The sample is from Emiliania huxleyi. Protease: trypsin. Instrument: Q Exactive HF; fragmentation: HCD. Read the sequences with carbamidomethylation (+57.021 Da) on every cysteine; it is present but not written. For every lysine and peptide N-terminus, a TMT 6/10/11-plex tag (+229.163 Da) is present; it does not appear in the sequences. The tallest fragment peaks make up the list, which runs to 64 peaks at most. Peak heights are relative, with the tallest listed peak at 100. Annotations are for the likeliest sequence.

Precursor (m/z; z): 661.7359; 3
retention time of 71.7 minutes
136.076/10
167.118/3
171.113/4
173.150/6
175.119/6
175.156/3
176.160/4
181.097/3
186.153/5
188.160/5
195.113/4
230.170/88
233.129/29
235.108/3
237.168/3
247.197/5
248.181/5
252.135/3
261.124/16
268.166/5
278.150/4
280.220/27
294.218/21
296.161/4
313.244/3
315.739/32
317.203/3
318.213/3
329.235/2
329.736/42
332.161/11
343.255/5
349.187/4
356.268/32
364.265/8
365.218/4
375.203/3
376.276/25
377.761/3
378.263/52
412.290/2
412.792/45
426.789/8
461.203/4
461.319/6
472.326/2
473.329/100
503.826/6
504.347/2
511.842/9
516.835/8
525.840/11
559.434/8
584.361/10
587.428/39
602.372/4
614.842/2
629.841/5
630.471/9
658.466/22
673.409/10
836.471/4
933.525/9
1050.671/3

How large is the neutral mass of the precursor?
In daltons, 1982.186, from (m/z − 1.00728) × 3.

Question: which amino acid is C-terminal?
Lysine, written K.

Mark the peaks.
376.276 y1, 473.329 y2, 237.168 y2^2, 602.372 y3, 673.409 y4, 836.471 y5, 933.525 y6, 614.842 y9^2, 587.428 b1, 294.218 b1^2, 658.466 b2, 329.736 b2^2, 378.263 b3^2, 426.789 b4^2, 1050.671 b6, 525.840 b6^2, 584.361 y3-18, 516.835 b6-18^2, 559.434 a1, 630.471 a2, 167.118 int PP-28, 195.113 int PP, 233.129 int PY-28, 235.108 int YA, 261.124 int PY, 278.150 int PPT-18, 296.161 int PPT, 332.161 int PYA, 461.203 int PYAE, 136.076 imm. Y, 230.170 intact tag

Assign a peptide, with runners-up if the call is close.
KAPPPTPYAEPK - very high